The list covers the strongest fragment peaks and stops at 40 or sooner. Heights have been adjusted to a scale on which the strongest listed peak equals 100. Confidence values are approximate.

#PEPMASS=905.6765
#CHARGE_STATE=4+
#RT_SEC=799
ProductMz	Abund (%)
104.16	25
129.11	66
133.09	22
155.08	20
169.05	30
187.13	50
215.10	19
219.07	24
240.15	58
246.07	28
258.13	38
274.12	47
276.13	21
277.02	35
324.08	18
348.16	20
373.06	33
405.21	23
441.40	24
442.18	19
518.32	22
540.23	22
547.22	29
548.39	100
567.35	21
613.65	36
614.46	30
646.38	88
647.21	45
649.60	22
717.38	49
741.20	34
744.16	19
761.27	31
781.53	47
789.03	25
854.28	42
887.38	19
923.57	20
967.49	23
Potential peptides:
#1 DVM[Oxidation]QNHLLQMLC[Carbamidomethyl]LVAM[Oxidation]EKPASTNSDDVRDEK, 75%
#2 DVM[Oxidation]QNHLLQM[Oxidation]LC[Carbamidomethyl]LVAMEKPASTNSDDVRDEK, 15%
Same sequence; the site is what is uncertain.
Measured neutral mass: 3618.677 Da
Assignments under the best match: y2 276.13, y4 547.22, y4^2 274.12, y5 646.38, y5^2 324.08, y6 761.27, y13^2 717.38, y14^2 781.53, b2 215.10, b6 741.20, b7 854.28, b8 967.49, b9^2 548.39, y1-H2O 129.11, a2 187.13, b10^2 or y16^3 613.65, imm M 104.16, y5 isotope 647.21

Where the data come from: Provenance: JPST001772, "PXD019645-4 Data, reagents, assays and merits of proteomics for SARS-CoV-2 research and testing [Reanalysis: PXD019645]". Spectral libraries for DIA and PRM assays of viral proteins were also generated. Protease used: trypsin. The measurements were made on Orbitrap Fusion Lumos. Fragment masses are of low resolution, good to about 0.5 m/z.